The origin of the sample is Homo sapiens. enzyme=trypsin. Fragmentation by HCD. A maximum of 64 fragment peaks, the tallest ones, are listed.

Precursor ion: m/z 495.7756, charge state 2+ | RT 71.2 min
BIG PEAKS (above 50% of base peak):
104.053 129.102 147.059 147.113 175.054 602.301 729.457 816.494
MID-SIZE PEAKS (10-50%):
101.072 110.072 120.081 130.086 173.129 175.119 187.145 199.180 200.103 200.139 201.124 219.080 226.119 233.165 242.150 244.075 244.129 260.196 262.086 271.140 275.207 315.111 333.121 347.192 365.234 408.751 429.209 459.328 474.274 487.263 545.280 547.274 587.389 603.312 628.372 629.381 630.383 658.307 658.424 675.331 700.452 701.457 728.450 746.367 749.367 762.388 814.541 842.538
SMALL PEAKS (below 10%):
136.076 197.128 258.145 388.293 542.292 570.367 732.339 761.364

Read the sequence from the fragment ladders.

The precursor ion (m/z 495.7756, charge 2+) has a neutral mass of 989.537 Da.

y ladder as read from the C-terminus, with water plus a proton (19.018) as the base:
y1 147.113: +128.095 = K
y2 275.207: +128.094 = K
y3 388.293: +113.086 = L/I
y4 459.328: +71.035 = A
y5 587.389: +128.061 = Q
y6 658.424: +71.035 = A
y7 729.457: +71.033 = A
y8 816.494: +87.037 = S
From: last y ion; to: whole peptide (MH+); difference: 174.05 = tentatively S + S

b series, N-terminal end first, starting from the mass of a proton (1.007):
b 175.054: +174.047 = tentatively S + S
b 262.086: +87.032 = S
b 333.121: +71.035 = A

These singly charged ions give only part of the sequence: (174.047 Da)SAAQALKK. Any L could be I.

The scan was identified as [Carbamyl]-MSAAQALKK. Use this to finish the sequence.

The gap of 174.047 is [Carbamyl]-M, calculated 174.046.
Its calculated mass is 989.533 Da, and the precursor gives 989.537.

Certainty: 0.99
Fragment annotation: {"immonium Q": 101.072, "immonium M": 104.053, "y1-H2O": 129.102, "y1-NH3": 130.086, "a1": 147.059, "y1": 147.113, "b1": 175.054, "AQ internal": 200.103, "b2-H2O": 244.075, "b2": 262.086, "AAQ internal": 271.140, "y2": 275.207, "b3-H2O": 315.111, "b3": 333.121, "y7++": 365.234, "y3": 388.293, "y8++": 408.751, "y4": 459.328, "p-NH3++": 487.263, "y5-NH3": 570.367, "y5": 587.389, "y6": 658.424, "y7": 729.457, "y8": 816.494}